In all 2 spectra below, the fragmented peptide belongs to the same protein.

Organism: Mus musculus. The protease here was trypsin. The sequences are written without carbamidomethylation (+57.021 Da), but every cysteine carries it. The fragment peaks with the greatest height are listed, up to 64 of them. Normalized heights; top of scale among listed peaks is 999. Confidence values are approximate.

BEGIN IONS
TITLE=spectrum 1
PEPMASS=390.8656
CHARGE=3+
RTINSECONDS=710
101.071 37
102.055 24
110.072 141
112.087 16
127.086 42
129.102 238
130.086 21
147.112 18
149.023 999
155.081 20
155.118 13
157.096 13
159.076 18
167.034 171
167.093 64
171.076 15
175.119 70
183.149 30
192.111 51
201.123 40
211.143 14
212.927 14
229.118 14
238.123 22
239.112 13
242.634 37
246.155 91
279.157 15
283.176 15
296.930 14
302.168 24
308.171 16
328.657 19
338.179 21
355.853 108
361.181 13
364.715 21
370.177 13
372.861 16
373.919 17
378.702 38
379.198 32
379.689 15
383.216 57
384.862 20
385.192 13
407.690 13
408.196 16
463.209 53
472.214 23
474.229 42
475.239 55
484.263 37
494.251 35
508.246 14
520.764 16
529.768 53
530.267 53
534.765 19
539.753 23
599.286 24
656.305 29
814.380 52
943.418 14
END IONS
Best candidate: KVEGTGDTHAR (confidence 99%)
Peak identities: {"y1": 175.119, "y2": 246.155, "y3": 383.216, "y3(2+)": 192.111, "y4": 484.263, "y4(2+)": 242.634, "y5": 599.286, "y6": 656.305, "y6(2+)": 328.657, "y8": 814.380, "y8(2+)": 407.690, "y9": 943.418, "y9(2+)": 472.214, "y7-H2O(2+)": 370.177, "y9-H2O(2+)": 463.209, "b2-NH3": 211.143, "parent-H2O(3+)": 384.862, "parent-NH3(3+)": 385.192, "immonium E": 102.055, "immonium H": 110.072, "immonium R-NH3": 112.087}

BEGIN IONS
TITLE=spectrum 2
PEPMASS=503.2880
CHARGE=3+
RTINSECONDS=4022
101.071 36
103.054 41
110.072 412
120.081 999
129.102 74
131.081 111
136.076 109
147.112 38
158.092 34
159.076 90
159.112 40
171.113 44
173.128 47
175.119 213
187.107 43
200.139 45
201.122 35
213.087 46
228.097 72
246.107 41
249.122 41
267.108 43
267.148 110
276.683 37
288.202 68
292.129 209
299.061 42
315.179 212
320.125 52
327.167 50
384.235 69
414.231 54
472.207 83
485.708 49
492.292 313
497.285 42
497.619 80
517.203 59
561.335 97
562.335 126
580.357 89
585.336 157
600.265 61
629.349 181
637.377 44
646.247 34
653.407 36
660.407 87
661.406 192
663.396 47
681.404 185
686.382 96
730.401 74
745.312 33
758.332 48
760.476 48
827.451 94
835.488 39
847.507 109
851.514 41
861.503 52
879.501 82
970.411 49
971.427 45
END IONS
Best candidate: NLRPVTPTHGFLR (confidence 99%)
Peak identities: {"y1": 175.119, "y2": 288.202, "y4": 492.292, "y5": 629.349, "y5(2+)": 315.179, "y6": 730.401, "y7": 827.451, "y7(2+)": 414.231, "b3": 384.235, "b5": 580.357, "b6": 681.404, "b8": 879.501, "y1-NH3": 158.092, "b6-H2O": 663.396, "a2": 200.139, "a6": 653.407, "a8": 851.514, "parent-H2O(3+)": 497.285, "int(VT-CO)": 173.128, "int(VT)": 201.122, "immonium H": 110.072, "immonium F": 120.081}

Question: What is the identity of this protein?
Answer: Synemin (Synm, Q70IV5).